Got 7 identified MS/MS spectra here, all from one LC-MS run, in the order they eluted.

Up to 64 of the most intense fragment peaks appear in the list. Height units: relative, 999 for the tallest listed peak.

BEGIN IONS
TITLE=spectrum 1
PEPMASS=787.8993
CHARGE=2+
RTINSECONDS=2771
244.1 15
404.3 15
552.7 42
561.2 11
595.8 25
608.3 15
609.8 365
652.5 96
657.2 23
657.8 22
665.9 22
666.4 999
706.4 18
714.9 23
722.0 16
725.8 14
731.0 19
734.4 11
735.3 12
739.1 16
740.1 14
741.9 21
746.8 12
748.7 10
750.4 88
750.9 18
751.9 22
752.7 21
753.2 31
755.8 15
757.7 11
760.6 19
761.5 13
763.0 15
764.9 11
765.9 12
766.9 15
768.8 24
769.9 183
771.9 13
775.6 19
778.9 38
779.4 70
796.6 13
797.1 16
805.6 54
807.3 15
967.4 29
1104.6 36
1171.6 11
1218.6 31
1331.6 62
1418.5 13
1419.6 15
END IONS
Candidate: (+304.21)-VSSQTC(+57.02)HNLPAG - very strong
Monoisotopic mass: 1573.7843 Da
Species: Streptomyces formicae
Observed mass: 1573.784 Da
Cleavage: one end was not made by the enzyme
Residues whose order the peaks leave open: V1-C6, A11-G12
Interpreted peaks:
666.4 → b9++
609.8 → b8++
750.4 → y7-H2O+ or b11++
1331.6 → b9+
552.7 → b7++
778.9 → precursor-H2O++
1104.6 → b7+
1218.6 → b8+
967.4 → b6+
714.9 → b10++

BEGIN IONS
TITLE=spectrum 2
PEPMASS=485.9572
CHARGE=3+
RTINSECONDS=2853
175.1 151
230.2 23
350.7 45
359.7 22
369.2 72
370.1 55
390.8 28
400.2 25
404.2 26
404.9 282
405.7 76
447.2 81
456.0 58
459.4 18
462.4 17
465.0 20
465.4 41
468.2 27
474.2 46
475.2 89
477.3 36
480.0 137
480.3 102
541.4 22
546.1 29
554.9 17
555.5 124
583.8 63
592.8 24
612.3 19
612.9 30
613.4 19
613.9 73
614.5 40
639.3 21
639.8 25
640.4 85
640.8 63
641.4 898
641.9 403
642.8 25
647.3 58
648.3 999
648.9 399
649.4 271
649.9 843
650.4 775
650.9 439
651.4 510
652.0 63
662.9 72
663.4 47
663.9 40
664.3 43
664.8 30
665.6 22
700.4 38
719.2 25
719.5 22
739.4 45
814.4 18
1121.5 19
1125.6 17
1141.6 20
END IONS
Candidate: (+304.21)-K(+304.21)APGFGDR - strong
Monoisotopic mass: 1454.8491 Da
Observed mass: 1454.850 Da
Cleavage: one end was not made by the enzyme
Residues whose order the peaks leave open: P3-F5
Interpreted peaks:
648.3 → y6+
641.4 → b7++
404.9 → b2++
175.1 → y1+
480.0 → precursor-H2O+++
555.5 → b5++
369.2 → b1++
583.8 → b6++
719.5 → y7+

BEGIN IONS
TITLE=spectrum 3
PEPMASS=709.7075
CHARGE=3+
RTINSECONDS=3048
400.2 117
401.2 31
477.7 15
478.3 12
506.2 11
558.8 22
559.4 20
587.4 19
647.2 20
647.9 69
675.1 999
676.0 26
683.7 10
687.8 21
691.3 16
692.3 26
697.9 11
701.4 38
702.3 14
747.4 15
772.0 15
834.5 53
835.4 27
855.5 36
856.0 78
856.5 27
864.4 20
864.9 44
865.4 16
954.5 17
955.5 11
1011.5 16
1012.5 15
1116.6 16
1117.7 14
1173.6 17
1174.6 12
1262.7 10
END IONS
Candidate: (+304.21)-VAGGSASPNAGPGVDSVPAGR - strong
Monoisotopic mass: 2126.1041 Da
Species: Streptomyces formicae
Observed mass: 2126.101 Da
Cleavage: one end was not made by the enzyme
Residues whose order the peaks leave open: V1-S7, P8-A10, P12-V14, D15-V17, P18-R21
Interpreted peaks:
400.2 → y4+
834.5 → b7+
864.9 → b17++
701.4 → y7+
855.5 → b17-H2O++
401.2 → y4+ M+1
835.4 → b7+ M+1
558.8 → b10++
954.5 → y10+
1011.5 → y11+
1116.6 → b10+
702.3 → y7+ M+1
955.5 → y10+ M+1

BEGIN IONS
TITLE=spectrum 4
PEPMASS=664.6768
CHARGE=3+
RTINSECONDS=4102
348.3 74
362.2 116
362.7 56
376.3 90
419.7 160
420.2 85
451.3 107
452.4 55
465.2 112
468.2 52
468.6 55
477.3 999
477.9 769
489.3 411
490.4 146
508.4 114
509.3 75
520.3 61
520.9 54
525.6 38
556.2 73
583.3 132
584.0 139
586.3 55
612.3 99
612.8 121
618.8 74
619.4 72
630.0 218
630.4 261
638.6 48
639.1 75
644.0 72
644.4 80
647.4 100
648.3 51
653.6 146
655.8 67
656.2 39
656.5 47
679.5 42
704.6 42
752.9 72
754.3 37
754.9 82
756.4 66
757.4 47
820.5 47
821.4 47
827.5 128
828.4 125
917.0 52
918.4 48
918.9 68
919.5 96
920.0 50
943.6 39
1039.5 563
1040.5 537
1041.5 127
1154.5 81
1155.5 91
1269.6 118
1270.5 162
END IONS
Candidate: (+304.21)-ALPHDDPDASLAFYR - very strong
Monoisotopic mass: 1991.0073 Da
Species: Streptomyces formicae
Observed mass: 1991.009 Da
Cleavage: one end was not made by the enzyme
Residues whose order the peaks leave open: P7-D8, S10-L11, F13-R15
Interpreted peaks:
477.3 → b6++
1039.5 → y9+
489.3 → b2+
419.7 → b5++
653.6 → b10-H2O++
490.4 → b2+ M+1
583.3 → b8++
827.5 → y7+
1269.6 → y11+
362.2 → b4++
376.3 → b1+
1154.5 → y10+
618.8 → b9++
348.3 → a1+
556.2 → y4+
756.4 → y6+
520.3 → y9++
586.3 → b3+
820.5 → b5-H2O+
754.3 → b12++

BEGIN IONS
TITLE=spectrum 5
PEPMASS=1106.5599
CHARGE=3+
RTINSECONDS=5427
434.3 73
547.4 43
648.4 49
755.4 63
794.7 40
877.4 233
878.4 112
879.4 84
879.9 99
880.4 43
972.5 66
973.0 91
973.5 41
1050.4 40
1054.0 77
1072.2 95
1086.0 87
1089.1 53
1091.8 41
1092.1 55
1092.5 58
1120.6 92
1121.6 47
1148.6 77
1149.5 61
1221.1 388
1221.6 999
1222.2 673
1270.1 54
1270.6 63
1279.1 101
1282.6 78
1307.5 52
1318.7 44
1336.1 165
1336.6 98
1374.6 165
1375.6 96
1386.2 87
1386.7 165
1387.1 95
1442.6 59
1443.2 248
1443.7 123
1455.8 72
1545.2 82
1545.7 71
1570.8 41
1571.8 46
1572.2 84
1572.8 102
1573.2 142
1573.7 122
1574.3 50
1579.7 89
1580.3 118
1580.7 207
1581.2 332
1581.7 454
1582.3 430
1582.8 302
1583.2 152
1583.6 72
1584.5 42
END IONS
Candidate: (+304.21)-ELTGGN(+0.98)GADVVIEAVGRPETYEQAFYAR - very strong
Monoisotopic mass: 3316.6536 Da
Species: Streptomyces formicae
Observed mass: 3316.658 Da
Residues whose order the peaks leave open: G7-D9, I12-E13, A14-V15, G16-R17, P18-E19, T20-E22, Q23-A27
Interpreted peaks:
1221.6 → y22++
1443.2 → y27++
877.4 → b6+
1336.1 → y25++
1374.6 → y11+
1386.7 → y26++
878.4 → b6+ M+1
1572.8 → b27++
1279.1 → y23++
879.9 → y15++
1375.6 → y11+ M+1
1120.6 → b9+
973.0 → b17++
1086.0 → b19++
1148.6 → y9+
434.3 → b1+
755.4 → y6+
1149.5 → y9+ M+1
648.4 → b3+
1121.6 → b9+ M+1
1571.8 → y13-NH3+ M+1
1318.7 → b11+
547.4 → b2+
1570.8 → y13-NH3+
794.7 → y13++

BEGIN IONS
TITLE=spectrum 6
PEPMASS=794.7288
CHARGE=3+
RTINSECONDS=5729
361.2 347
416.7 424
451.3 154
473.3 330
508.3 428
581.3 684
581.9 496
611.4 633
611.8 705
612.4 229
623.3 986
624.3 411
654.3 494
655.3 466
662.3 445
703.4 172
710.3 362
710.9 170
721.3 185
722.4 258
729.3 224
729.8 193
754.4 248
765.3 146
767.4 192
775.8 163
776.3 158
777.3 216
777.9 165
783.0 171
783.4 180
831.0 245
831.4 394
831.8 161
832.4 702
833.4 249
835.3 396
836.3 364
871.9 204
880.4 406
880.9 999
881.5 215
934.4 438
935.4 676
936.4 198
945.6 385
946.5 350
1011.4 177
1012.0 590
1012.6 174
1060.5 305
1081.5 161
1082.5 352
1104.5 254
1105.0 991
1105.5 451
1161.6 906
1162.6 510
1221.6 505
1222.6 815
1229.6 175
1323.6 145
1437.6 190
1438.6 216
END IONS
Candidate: (+304.21)-AQQAEIDTPC(+57.02)ELVDFWR - very strong
Monoisotopic mass: 2381.1646 Da
Observed mass: 2381.165 Da
Cleavage: one end was not made by the enzyme
Residues whose order the peaks leave open: A1-A4, P9-E11
Interpreted peaks:
880.9 → b13++
623.3 → y4+
1161.6 → b8+
611.8 → y9++
832.4 → b5+
581.3 → b8++
1162.6 → b8+ M+1
1221.6 → y9+
662.3 → y10++
508.3 → y3+
624.3 → y4+ M+1
835.3 → y6+
945.6 → b6+
361.2 → y2+
1060.5 → b7+
722.4 → y5+
1104.5 → b16++
833.4 → b5+ M+1
831.0 → b12++
871.9 → b13-H2O++ or b13-NH3++
1437.6 → y11+
1011.4 → b15++
703.4 → b4+
775.8 → y12++
765.3 → b11-H2O++

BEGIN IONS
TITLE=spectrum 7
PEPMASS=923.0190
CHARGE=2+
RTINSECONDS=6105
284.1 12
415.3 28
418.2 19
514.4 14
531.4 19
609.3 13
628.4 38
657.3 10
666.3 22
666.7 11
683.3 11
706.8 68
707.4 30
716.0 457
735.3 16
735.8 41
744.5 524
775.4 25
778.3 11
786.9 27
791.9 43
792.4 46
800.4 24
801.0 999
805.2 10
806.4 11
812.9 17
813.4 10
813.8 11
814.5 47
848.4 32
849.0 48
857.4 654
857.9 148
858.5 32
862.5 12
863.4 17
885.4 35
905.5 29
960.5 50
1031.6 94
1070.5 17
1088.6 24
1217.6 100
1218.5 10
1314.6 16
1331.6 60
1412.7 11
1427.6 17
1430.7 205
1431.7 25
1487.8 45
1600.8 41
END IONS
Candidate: (+304.21)-LLDEGQAGENVGLLL - very strong
Monoisotopic mass: 1844.0216 Da
Species: Streptomyces formicae
Observed mass: 1844.023 Da
Cleavage: one end was not made by the enzyme
Residues whose order the peaks leave open: L1-L2, D3-E4, G5-Q6
Interpreted peaks:
1430.7 → b11+
1217.6 → b9+
1031.6 → b7+
1331.6 → b10+
960.5 → b6+
1487.8 → b12+
1600.8 → b13+
885.4 → y9+
415.3 → y4+
1431.7 → b11+ M+1
775.4 → b4+
1088.6 → b8+
531.4 → b2+
514.4 → y5+
1412.7 → b11-H2O+
1218.5 → b9+ M+1

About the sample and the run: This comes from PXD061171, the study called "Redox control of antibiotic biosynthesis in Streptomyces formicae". Source species: Streptomyces formicae. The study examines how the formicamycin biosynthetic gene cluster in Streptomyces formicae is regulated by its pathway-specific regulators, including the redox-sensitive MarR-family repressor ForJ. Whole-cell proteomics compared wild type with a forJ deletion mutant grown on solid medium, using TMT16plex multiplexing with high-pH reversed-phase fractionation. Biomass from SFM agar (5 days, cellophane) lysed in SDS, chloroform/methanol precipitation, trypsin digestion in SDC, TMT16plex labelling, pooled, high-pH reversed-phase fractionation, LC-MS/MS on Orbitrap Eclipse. Proteolytic enzyme: trypsin. Instrument: Orbitrap Eclipse (fragmentation by CID). MS2 resolution: low (0.5 m/z tolerance).